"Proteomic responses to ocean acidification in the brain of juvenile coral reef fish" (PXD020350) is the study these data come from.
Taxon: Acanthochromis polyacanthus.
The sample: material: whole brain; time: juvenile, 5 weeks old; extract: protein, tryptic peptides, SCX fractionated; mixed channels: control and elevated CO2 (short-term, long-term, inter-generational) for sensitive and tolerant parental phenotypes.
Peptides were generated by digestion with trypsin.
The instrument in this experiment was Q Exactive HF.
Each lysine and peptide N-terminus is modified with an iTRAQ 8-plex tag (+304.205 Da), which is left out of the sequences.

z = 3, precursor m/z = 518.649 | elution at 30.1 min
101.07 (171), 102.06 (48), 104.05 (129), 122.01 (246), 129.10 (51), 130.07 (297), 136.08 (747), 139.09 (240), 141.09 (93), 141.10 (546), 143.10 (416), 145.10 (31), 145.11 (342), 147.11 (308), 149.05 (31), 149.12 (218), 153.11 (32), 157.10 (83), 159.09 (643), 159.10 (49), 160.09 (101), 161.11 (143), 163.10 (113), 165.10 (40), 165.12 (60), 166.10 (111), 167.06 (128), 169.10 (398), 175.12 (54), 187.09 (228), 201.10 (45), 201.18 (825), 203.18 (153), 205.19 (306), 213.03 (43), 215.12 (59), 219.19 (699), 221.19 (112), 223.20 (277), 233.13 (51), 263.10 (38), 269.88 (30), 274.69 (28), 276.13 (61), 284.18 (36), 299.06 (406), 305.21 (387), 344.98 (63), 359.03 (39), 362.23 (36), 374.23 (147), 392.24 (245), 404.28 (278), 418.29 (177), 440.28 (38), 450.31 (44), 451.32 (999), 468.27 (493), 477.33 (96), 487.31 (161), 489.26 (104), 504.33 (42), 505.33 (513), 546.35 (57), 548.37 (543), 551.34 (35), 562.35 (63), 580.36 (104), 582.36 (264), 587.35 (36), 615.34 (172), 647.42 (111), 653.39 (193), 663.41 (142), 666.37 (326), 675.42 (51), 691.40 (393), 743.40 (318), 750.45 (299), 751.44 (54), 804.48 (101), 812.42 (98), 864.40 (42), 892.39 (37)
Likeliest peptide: SIWLPAMK (very strong)
PTMs: only the fixed ones; Formula: C59[13C]14H120N16[15N]2O16S; Matched intensity: 28%; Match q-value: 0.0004; Order not fixed by the main ion series: none
Annotated peaks:
| m/z | ion |
|---|---|
| 451.32 | y(1) |
| 159.09 | Imm-W |
| 505.33 | b(2) |
| 691.40 | b(3) |
| 305.21 | whole tag |
| 750.45 | y(4) |
| 582.36 | y(2) |
| 392.24 | b(1) |
| 653.39 | y(3) |
| 487.31 | b(2)-H2O |
| 663.41 | a(3) |
| 104.05 | Imm-M |
| 804.48 | b(4) |
| 477.33 | a(2) |